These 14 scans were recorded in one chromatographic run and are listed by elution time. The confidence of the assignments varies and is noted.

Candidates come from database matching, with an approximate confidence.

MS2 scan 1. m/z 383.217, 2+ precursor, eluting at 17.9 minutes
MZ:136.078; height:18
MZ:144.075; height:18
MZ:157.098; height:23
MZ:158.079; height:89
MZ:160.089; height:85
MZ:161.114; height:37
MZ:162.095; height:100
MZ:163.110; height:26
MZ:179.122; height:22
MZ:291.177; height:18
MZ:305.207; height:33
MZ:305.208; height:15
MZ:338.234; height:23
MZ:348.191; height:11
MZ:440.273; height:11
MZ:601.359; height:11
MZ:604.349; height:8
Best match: none found

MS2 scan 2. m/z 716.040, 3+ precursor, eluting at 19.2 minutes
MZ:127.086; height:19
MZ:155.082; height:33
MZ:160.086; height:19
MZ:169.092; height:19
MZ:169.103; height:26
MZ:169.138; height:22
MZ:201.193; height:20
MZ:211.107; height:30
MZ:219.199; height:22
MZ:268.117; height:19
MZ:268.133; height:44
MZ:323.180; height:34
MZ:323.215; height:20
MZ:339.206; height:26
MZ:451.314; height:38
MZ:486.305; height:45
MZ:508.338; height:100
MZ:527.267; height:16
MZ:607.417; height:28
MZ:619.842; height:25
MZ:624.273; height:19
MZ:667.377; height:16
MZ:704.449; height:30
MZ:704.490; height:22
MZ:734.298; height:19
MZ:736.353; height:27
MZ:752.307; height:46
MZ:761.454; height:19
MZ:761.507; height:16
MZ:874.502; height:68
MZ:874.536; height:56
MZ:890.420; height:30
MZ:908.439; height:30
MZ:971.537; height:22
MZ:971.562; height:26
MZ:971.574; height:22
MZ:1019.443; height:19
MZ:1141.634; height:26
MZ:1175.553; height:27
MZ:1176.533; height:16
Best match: unknown

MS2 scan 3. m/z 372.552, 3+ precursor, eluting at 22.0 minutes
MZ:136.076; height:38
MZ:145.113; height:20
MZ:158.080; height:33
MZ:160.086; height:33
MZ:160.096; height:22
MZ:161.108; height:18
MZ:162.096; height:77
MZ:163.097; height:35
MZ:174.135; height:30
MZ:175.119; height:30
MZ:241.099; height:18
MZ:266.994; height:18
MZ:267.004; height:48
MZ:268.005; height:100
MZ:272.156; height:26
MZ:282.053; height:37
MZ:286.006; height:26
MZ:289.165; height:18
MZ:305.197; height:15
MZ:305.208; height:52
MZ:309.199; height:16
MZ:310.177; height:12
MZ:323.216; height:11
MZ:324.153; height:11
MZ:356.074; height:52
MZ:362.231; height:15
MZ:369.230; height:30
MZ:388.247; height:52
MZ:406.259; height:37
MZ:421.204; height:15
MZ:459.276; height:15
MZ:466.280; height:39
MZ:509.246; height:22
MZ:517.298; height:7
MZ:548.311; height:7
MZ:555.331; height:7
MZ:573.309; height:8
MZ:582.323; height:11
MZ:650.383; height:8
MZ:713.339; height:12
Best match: (itraq8)-TPFPPPR, 55%
Fragment annotation:
175.119 y1 +R
369.230 y3 +PP
466.280 y4 +P
406.259 b1 +(itraq8)-T
650.383 b3 +PF

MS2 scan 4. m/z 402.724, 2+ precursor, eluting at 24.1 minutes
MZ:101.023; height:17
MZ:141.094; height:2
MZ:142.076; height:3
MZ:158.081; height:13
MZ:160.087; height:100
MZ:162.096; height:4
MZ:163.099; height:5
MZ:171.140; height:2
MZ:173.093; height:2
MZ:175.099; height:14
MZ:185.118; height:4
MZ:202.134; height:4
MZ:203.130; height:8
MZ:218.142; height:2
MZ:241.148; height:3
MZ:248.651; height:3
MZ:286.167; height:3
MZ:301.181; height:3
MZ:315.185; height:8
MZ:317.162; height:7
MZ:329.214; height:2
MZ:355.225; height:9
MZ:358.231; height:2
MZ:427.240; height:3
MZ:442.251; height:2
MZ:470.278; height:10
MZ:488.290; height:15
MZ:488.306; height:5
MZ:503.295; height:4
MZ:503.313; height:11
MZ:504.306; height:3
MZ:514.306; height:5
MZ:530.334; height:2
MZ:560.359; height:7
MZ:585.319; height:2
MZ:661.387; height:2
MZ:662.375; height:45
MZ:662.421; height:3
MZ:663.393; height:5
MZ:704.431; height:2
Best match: no confident match

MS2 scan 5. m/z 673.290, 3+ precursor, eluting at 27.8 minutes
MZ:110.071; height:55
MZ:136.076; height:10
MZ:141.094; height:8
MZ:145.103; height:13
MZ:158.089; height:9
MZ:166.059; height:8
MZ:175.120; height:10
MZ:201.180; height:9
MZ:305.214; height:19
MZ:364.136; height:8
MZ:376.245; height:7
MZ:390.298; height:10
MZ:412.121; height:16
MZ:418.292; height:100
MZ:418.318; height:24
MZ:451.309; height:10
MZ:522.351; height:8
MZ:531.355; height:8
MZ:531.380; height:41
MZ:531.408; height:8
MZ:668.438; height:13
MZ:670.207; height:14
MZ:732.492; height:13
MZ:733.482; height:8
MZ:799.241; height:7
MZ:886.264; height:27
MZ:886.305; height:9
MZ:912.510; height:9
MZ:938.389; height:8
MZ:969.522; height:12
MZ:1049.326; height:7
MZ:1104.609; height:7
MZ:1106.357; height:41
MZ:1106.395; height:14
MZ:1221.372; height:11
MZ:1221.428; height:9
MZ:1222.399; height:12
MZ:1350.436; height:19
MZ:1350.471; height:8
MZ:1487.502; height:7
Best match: none found

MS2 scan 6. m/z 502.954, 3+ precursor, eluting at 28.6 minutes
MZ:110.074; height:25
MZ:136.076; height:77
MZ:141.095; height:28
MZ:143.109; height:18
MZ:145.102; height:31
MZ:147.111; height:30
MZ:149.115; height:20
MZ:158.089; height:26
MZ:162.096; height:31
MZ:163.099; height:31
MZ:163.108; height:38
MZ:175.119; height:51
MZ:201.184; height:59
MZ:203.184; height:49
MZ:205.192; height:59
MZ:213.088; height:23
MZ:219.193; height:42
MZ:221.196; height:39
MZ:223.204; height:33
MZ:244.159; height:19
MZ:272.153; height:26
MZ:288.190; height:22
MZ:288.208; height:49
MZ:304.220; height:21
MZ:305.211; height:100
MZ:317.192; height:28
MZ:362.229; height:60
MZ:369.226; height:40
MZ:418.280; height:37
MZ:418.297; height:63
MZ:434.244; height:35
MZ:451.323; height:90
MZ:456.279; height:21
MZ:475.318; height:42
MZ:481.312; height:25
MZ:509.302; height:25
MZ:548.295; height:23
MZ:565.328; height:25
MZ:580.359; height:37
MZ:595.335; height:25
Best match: unknown

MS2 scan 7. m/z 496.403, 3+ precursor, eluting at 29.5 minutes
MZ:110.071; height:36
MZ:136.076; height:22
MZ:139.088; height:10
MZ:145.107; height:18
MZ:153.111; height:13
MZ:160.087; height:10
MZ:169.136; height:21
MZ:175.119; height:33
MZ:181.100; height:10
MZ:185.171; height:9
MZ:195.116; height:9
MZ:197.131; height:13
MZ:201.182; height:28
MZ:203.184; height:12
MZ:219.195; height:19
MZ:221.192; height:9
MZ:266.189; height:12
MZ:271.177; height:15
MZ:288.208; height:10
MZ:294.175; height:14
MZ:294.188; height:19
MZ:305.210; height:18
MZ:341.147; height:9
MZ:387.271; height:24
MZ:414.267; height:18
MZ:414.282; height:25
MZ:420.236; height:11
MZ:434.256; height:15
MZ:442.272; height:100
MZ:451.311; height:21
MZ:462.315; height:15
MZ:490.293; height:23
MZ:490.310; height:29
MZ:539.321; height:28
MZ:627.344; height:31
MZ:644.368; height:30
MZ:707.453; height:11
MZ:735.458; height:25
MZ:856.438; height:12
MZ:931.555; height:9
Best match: no confident match

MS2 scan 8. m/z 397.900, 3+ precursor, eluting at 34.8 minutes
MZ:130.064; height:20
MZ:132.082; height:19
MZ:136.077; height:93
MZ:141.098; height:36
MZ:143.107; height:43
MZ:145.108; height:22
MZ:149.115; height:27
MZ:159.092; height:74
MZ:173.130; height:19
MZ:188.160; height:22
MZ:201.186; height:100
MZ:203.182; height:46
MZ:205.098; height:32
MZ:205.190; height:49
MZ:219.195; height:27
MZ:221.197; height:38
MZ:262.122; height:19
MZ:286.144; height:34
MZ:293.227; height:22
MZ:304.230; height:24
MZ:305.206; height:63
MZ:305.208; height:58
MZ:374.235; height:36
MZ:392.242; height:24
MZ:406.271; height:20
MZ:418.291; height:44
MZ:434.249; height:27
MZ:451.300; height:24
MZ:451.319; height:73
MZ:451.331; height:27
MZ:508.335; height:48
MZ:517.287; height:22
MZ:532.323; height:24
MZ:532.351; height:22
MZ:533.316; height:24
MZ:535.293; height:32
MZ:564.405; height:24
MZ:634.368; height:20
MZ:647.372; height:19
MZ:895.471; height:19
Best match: unidentified

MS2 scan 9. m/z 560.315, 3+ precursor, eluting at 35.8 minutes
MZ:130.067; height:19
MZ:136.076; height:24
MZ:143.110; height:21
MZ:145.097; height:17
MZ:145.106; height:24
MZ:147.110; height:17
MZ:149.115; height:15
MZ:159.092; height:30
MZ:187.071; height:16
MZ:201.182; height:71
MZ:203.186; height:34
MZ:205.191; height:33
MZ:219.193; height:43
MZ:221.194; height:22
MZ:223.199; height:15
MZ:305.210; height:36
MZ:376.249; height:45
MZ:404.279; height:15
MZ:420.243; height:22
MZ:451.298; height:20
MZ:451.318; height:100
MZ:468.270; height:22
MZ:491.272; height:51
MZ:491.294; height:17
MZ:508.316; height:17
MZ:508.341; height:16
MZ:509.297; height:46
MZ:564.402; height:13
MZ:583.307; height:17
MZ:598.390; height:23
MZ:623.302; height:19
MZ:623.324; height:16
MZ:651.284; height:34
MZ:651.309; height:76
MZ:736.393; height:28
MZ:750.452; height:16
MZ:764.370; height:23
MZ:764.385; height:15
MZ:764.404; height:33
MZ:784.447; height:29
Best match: no confident match

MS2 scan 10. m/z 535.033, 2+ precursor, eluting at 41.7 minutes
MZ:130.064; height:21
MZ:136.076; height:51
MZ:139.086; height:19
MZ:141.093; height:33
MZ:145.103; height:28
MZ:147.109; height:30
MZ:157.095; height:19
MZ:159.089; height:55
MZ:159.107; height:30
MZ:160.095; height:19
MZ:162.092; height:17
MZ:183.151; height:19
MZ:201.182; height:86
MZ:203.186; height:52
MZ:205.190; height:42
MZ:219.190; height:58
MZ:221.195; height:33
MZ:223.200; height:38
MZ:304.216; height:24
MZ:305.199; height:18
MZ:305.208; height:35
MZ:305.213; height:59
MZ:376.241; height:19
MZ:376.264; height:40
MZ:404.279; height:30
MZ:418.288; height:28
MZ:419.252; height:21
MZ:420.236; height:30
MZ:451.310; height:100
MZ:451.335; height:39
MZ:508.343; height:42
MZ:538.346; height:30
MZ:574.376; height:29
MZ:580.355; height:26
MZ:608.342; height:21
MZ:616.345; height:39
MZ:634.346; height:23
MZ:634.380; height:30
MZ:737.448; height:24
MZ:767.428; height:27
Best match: none found

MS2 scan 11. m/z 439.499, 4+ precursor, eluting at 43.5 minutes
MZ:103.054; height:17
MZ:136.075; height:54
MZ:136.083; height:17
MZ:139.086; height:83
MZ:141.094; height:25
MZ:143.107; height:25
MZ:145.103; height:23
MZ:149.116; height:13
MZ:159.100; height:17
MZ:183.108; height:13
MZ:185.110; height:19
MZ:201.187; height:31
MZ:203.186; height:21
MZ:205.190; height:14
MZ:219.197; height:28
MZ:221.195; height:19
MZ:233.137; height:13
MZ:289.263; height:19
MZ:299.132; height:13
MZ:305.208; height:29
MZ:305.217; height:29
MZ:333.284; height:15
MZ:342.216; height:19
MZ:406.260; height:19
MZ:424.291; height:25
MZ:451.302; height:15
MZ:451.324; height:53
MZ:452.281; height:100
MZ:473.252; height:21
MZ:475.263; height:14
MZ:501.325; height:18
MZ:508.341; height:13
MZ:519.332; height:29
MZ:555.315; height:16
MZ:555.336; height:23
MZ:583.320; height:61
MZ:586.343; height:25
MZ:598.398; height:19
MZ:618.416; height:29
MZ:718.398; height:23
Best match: (itraq8)-FMYPSNLFK(itraq8), 50%
Fragment annotation:
451.324 y1 +K(itraq8)
598.398 y2 +F
452.281 b1 +(itraq8)-F
583.320 b2 +M
424.291 a1
555.336 a2
718.398 a3
299.132 PSN internal
136.075 immonium Y

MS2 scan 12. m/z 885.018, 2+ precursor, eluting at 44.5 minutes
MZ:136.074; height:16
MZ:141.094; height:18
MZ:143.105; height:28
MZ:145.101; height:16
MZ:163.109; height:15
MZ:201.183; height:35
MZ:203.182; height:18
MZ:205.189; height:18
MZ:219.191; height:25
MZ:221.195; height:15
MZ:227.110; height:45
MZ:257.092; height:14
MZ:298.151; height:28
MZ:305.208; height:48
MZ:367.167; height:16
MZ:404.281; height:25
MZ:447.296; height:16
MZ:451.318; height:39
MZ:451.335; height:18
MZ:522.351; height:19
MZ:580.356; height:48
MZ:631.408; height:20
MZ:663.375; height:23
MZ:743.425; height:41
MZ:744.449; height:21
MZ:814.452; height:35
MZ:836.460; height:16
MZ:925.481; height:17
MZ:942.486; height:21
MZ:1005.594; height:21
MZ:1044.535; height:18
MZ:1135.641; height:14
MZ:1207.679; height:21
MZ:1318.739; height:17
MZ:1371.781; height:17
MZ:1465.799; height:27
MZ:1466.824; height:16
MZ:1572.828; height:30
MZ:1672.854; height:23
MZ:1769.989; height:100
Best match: no reliable match

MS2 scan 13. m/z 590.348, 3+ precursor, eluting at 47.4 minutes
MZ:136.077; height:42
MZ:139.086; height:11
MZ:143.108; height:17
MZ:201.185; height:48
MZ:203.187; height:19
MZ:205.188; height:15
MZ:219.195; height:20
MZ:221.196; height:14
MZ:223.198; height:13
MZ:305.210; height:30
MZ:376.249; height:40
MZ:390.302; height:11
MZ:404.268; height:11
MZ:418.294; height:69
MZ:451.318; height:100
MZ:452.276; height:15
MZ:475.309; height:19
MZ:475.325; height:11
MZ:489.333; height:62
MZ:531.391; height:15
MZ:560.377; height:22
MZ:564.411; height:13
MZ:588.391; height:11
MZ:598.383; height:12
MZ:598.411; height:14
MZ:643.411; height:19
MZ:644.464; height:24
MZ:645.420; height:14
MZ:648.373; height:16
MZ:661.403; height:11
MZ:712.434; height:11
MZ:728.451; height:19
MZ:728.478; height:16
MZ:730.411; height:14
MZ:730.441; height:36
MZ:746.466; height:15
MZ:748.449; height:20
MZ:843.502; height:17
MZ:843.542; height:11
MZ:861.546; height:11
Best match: (itraq8)-LAATSLFYFK(itraq8), 95%
Bond coverage: 7 of 9
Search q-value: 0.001
Species: Felis catus
Fragment annotation:
451.318 y1 +K(itraq8)
598.383 y2 +F
418.294 b1 +(itraq8)-L
489.333 b2 +A
560.377 b3 +A
748.449 b5 +TS
861.546 b6 +L
643.411 b4-H2O
730.441 b5-H2O
390.302 a1
136.077 immonium Y
305.210 tag ion

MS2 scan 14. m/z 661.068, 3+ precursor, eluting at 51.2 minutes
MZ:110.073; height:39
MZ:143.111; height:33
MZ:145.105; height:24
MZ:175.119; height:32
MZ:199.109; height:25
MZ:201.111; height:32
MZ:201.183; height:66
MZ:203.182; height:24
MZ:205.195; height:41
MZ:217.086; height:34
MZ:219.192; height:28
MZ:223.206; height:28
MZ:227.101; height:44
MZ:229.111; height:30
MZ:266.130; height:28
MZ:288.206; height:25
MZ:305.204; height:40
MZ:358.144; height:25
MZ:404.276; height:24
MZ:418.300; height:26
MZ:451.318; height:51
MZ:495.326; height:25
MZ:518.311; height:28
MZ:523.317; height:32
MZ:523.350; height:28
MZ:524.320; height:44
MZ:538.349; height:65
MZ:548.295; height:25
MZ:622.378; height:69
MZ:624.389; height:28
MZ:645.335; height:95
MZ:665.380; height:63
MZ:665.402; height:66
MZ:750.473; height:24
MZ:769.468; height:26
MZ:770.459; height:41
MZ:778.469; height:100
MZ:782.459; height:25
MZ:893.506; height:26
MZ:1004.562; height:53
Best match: no peptide assigned

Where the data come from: Origin (species): Felis catus. Tissue lysed in urea/thiourea, trypsin digestion, 8-plex iTRAQ labelling, SCX into 20 fractions, nanoLC on C18, TripleTOF 5600 data-dependent acquisition. Recorded for this sample: time: 7 days post-infection. The digest was prepared with trypsin. Mass spectrometer: TripleTOF 5600.